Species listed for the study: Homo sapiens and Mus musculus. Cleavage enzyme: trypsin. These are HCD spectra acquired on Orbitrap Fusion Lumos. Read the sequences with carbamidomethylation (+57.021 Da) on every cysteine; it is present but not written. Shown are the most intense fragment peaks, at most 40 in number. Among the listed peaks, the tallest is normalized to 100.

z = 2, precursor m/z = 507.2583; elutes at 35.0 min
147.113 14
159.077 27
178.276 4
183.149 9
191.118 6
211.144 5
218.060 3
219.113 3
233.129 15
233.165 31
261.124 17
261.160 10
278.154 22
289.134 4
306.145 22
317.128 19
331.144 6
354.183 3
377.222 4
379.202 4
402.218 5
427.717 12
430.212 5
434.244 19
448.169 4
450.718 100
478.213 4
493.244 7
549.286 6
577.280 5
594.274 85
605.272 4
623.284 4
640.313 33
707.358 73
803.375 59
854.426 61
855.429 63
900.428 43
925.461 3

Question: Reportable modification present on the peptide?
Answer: No, nothing to report.

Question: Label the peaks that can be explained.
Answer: 147.11 y1 +K, 278.15 y2 +M, 379.20 y3 +T, 493.24 y4 +N, 640.31 y5 +F, 803.38 y6 +Y, 900.43 y7 +P, 450.72 y7²⁺, 211.14 b2 +LP, 261.12 y2-NH3, 623.28 y5-NH3, 183.15 a2

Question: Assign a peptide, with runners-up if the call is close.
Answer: LPYFNTMK
Reliability: 99%

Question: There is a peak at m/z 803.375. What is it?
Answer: m/z 803.375 is due to y6, that is, the last 6 residues (YFNTMK), charge 1+.